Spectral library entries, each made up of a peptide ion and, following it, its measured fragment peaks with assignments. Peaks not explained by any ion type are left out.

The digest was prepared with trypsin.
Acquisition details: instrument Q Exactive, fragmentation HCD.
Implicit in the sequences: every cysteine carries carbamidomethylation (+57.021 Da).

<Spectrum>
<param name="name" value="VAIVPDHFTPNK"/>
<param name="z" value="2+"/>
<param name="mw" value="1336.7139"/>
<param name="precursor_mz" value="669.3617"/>
<mz_values>120.0804 129.1022 130.0861 143.1176 147.1120 171.1125 284.1966 341.1808 350.1445 358.2075 459.2579 478.2305 478.7311 497.2119 598.2618 743.3865 858.3966 937.4524 955.4617 1054.5212</mz_values>
<intensity_values>18.9 58.6 22.7 37.0 26.5 100.0 85.4 8.6 7.8 20.8 14.8 8.3 8.6 15.4 43.7 25.9 7.6 9.7 83.9 14.1</intensity_values>
<annotation>"imm F" "y1-H2O" "y1-NH3" "a2" "y1" "b2" "b3" "y3-NH3" "int(PDH)" "y3" "y4" "y8²⁺" "y8²⁺ isotope" "int(PDHF)" "int(PDHFT)" "y6" "y7" "y8-H2O" "y8" "y9"</annotation>
</Spectrum>
Confidence: confident

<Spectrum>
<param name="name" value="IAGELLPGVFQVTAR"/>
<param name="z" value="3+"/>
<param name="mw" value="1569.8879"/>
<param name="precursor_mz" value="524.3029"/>
<mz_values>120.0811 127.0865 129.0659 155.0818 157.1335 158.0926 165.1022 175.1191 185.1287 187.0717 199.1808 227.1767 242.1500 243.1341 246.1570 254.1496 258.1090 276.1346 278.6627 300.1561 330.1783 347.2039 353.1834 371.1924 439.2523 446.2719 456.2805 466.2659 484.2748 487.7773 488.2759 556.3182 557.3067 574.3315 597.3615 704.3687 721.4008 820.4619 877.4915 974.5408</mz_values>
<intensity_values>100.0 10.2 6.1 36.8 15.5 5.3 11.6 25.7 16.7 14.3 10.5 6.7 7.0 9.5 8.3 24.6 19.2 15.0 6.1 21.2 5.8 34.8 4.9 35.7 19.1 54.2 7.6 5.8 26.7 5.7 6.6 5.0 14.9 41.5 5.1 4.8 50.5 5.5 15.0 29.5</intensity_values>
<annotation>"imm F" "int(PG-CO)" "int(AG)" "int(PG)" "a2" "y1-NH3" "y3-H2O²⁺" "y1" "b2" "int(GE)" "int(LL-CO)" "int(LL)" "b3" "int(EL)" "y2" "int(PGV)" "int(AGE)" "int(FQ)" "y5-H2O²⁺" "int(GEL)" "y3-NH3" "y3" "b4-H2O" "b4" "y8²⁺" "y4" "a5" "b5-H2O" "b5" "y9²⁺" "y9²⁺ isotope" "y5-H2O" "y5-NH3" "y5" "b6" "y6-NH3" "y6" "y7" "y8" "y9"</annotation>
</Spectrum>
Confidence: confident

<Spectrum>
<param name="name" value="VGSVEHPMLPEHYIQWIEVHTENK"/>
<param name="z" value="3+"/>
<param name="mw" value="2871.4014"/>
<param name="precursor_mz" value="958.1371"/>
<mz_values>129.1024 130.0857 136.0757 147.1125 157.0959 159.0915 216.1346 226.1191 235.1185 242.1486 244.1290 261.1544 343.2002 491.2475 557.2753 609.2960 628.3039 657.3218 657.8203 738.8570 856.4193 950.4742 969.5012 1155.5863 1176.5850 1177.5883</mz_values>
<intensity_values>100.0 6.6 33.6 12.3 6.3 20.2 9.5 13.5 6.4 7.5 18.2 9.3 6.0 10.1 7.9 11.2 11.6 11.8 15.2 10.0 8.6 9.4 8.8 11.6 12.4 14.5</intensity_values>
<annotation>"a2" "y1-NH3" "imm Y" "y1" "b2" "imm W" "a3" "b3-H2O" "int(HP)" "int(IQ)" "b3" "y2" "b4" "y4" "int(QWIE)" "b6" "y5" "b12²⁺" "b12²⁺ isotope" "b13²⁺" "y7" "b9" "y8" "y9" "b11" "b11 isotope"</annotation>
</Spectrum>
Confidence: confident